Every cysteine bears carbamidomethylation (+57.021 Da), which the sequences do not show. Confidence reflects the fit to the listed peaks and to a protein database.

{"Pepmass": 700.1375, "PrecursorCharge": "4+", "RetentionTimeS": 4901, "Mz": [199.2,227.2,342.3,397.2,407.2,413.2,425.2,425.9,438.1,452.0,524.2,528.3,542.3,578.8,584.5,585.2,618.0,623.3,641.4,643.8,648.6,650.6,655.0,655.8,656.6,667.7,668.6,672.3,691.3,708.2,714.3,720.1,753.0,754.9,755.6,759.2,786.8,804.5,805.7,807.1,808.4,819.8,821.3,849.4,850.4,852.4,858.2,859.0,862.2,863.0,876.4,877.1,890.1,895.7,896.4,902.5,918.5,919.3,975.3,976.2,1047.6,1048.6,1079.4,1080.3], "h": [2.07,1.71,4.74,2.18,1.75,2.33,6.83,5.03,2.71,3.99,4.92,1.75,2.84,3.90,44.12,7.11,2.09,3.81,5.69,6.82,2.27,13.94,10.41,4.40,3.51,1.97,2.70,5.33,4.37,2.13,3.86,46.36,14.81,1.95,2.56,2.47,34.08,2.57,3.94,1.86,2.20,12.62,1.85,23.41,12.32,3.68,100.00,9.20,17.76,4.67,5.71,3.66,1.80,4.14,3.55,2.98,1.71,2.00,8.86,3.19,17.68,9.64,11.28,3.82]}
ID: IIN(deam)VTVPGHDPHITKVIIPEKSQNF (confidence 95%)
Modifications: deamidation on N3 | Precursor mass error: +1.2 ppm | Matched intensity: 69% | Bonds covered: 9 of 24 | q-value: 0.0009 | Source protein: Carboxypeptidase M (CPM, P14384) | Protein's organism: Homo sapiens | Measured neutral mass: 2796.521 Da | Residues the ladder does not order: P7-D10, P11-H12, I13-V16, P19-F25
Explained peaks: a2 (199.2); b2 (227.2); b3 (342.3); b5 (542.3); y15+++ (584.5); b18+++ (650.6); y19+++ (720.1); y20+++ (753.0); y13++ (759.2); y21+++ (786.8); y22+++ (819.8); y7 (849.4); y7 iso1 (850.4); y23+++ (858.2); b16++ (862.2); b18++ (975.3); b10 (1047.6); b10 iso1 (1048.6); y19++ or b20-H2O++ (1079.4)

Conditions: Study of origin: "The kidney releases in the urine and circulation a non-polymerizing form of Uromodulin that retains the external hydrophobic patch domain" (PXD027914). Sample species: Homo sapiens. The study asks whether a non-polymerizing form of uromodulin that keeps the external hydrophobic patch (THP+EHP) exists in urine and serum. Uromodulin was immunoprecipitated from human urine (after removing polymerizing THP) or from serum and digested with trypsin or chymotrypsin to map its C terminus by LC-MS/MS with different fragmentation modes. Digestion of the proteins employed chymotrypsin. Dissociation method: CID. Fragment tolerance: 0.5 m/z.